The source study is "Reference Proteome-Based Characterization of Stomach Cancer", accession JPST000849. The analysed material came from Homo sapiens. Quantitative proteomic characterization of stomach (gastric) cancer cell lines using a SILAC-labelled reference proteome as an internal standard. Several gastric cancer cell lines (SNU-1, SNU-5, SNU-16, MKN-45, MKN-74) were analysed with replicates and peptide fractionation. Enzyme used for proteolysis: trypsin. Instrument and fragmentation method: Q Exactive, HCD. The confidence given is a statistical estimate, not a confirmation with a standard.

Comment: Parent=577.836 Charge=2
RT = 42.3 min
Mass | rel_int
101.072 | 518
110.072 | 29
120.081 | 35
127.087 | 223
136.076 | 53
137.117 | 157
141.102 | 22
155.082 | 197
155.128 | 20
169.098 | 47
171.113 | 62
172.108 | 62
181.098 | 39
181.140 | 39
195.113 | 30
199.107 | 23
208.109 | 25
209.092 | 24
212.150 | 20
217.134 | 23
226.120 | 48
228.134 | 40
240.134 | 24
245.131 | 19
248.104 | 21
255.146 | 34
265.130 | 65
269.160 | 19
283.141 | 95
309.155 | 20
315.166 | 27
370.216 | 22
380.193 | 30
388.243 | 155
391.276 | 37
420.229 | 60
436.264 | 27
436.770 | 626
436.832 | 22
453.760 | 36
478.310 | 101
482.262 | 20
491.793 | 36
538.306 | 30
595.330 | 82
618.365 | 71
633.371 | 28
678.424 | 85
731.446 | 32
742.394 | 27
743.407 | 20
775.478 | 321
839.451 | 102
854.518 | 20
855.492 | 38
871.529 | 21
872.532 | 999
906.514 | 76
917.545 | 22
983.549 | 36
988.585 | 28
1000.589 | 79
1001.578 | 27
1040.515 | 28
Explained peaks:
101.07 immonium Q
127.09 a2
155.08 b2
171.11 int. PT-CO
181.10 int. PT-H2O
181.14 y1
195.11 int. PP
199.11 int. PT
226.12 int. PQ
255.15 a3
265.13 b3-H2O
283.14 b3
380.19 b4
388.24 y7++
391.28 y3
436.77 y8++
478.31 y4
482.26 int. PPTVS
491.79 y9-H2O++
678.42 y6
775.48 y7
854.52 y8-H2O
872.53 y8
1000.59 y9
Rank 1: GPQPPTVSPIR[Label:13C(6)]
Assignment confidence: almost certain
Mods: a heavy SILAC label on R11
Monoisotopic mass: 1153.6551 Da
Backbone bonds with an ion: 7 of 10
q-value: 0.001
Protein match: 28S rRNA (cytosine(4447)-C(5))-methyltransferase (NOP2, P46087)
Residues: 779-789
Species: Homo sapiens
Order taken from the database: G1-P2, T6-V7, P9-I10